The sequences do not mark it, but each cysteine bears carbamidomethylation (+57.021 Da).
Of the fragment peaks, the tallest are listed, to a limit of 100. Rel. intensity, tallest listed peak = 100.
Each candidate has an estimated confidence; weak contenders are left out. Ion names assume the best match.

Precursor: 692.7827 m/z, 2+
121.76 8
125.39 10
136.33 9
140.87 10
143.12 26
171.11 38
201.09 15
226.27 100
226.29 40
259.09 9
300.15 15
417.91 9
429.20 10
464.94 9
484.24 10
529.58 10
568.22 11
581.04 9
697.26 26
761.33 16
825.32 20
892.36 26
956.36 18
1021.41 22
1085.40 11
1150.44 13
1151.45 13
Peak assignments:
- y4, 568.22
- y5, 697.26
- y6, 825.32
- y7, 956.36
- y8, 1085.40
- b2, 171.11
- b3, 300.15
- b4, 429.20
- y6-CH4SO, 761.33
- y7-CH4SO, 892.36
- y8-CH4SO, 1021.41
- a2, 143.12
Leading candidate: VAEEMQEDM[Oxidation]MR
Assignment confidence: tentative
Alternatives: VAEEMQEDMM[Oxidation]R - tentative
The fragments leave the site open.
Species: Chlamydomonas reinhardtii; Measured neutral mass: 1383.551 Da

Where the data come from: The study's record names Synechocystis sp. PCC 6803 and Chlamydomonas reinhardtii. Recorded for this sample: extract: co-immunoprecipitation eluate, in-gel trypsin digest. Digestion: trypsin. Fragmentation type: HCD.